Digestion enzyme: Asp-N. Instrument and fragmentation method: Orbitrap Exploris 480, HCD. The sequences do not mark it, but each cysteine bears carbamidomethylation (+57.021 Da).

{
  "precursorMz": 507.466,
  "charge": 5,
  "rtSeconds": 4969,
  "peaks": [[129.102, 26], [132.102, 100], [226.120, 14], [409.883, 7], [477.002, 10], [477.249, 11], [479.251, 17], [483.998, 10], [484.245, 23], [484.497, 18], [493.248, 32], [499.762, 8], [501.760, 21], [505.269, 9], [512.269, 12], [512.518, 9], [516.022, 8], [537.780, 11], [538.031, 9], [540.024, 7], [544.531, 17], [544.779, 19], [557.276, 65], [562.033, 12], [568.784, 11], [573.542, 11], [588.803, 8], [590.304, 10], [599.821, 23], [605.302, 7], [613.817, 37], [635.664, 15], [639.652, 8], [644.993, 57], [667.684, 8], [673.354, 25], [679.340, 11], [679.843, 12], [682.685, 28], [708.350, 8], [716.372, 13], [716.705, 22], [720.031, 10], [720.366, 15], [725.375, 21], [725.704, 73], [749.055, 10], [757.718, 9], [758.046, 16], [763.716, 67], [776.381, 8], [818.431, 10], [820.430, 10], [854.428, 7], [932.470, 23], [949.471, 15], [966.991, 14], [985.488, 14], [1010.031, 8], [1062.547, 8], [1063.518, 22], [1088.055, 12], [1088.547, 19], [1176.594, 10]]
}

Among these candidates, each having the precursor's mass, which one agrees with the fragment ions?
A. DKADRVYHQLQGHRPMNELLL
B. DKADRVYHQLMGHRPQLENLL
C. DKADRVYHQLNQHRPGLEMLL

Choice B (DKADRVYHQLMGHRPQLENLL). The matched b and y ions number 9 for A, 14 for B and 8 for C.

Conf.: very strong
Fragment matches: y_1 = 132.102, b_2-H2O = 226.120, b_8-H2O 2+ = 484.245, b_8 2+ = 493.248, b_9 2+ = 557.276, b_10-NH3 2+ = 605.302, b_10 2+ = 613.817, b_16 3+ = 644.993, b_11 2+ = 679.340, b_11 2+ isotope = 679.843, b_17 3+ = 682.685, b_18 3+ = 725.704, b_19 3+ = 763.716, b_13 2+ = 776.381, b_14 2+ = 854.428, b_16 2+ = 966.991, b_8 = 985.488, b_18 2+ = 1088.055, b_18 2+ isotope = 1088.547